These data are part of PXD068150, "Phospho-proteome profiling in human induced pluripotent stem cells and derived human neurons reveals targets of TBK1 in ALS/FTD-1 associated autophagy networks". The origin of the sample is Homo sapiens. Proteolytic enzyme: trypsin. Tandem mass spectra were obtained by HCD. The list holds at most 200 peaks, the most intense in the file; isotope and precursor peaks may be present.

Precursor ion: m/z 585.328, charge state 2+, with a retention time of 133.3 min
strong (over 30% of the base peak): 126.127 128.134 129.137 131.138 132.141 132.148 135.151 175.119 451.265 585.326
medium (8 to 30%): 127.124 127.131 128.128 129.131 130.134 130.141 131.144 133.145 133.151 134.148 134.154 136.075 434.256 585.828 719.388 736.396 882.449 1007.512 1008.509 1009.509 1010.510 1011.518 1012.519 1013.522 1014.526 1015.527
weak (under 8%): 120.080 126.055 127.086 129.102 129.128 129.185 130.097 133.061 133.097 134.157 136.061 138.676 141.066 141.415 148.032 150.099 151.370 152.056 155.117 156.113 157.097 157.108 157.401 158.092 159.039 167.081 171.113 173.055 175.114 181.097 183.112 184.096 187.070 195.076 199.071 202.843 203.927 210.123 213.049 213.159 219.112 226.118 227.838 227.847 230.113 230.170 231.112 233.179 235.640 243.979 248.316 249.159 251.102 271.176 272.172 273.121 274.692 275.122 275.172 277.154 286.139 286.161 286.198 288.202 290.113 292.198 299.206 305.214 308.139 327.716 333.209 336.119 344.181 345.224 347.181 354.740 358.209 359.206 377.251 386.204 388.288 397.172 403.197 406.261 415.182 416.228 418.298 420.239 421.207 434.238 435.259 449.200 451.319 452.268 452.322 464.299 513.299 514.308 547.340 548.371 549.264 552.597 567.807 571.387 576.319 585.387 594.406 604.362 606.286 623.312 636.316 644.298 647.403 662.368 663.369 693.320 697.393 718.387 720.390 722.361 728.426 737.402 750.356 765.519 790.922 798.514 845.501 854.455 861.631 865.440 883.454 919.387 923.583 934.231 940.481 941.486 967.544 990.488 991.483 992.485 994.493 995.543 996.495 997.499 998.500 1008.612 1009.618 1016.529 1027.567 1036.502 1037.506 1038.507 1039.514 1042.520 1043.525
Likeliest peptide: [+304.2071]-EIGDYIR, high, 99%
Elemental formula: C46[13C]7H85N11[15N]2O16
Calculated mass: 1168.6413 Da
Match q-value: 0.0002
Precursor neutral mass: 1168.641 Da
Order not fixed by the main ion series: none
Fragment matches: 126.127: reporter ion | 127.124: reporter ion | 127.131: reporter ion | 128.128: reporter ion | 128.134: reporter ion | 129.128: reporter ion | 129.131: reporter ion | 129.137: reporter ion | 130.134: reporter ion | 130.141: reporter ion | 131.138: reporter ion | 131.144: reporter ion | 132.141: reporter ion | 132.148: reporter ion | 133.145: reporter ion | 133.151: reporter ion | 134.148: reporter ion | 134.154: reporter ion | 134.157: reporter ion | 135.151: reporter ion | 136.075: imm. Y | 157.108: y1-H2O | 158.092: y1-NH3 | 171.113: internal-IG | 173.055: internal-GD | 175.119: y1 | 249.159: internal-YI-CO | 271.176: y2-NH3 | 277.154: internal-YI | 286.139: internal-IGD | 288.202: y2 | 305.214: cleaved tag | 336.119: internal-GDY | 406.261: a1 | 434.238: y3-NH3 | 434.256: b1 | 435.259: b1 13C | 449.200: internal-IGDY | 451.265: y3 | 452.268: y3 13C | 547.340: b2 | 549.264: y4-NH3 | 576.319: parent-H2O++ | 585.326: parent++ | 585.828: parent++ 13C | 604.362: b3 | 606.286: y5-NH3 | 623.312: y5 | 718.387: y6-H2O | 719.388: b4 | 720.390: b4 13C | 736.396: y6 | 737.402: y6 13C | 854.455: a5 | 882.449: b5 | 883.454: b5 13C | 967.544: a6 | 995.543: b6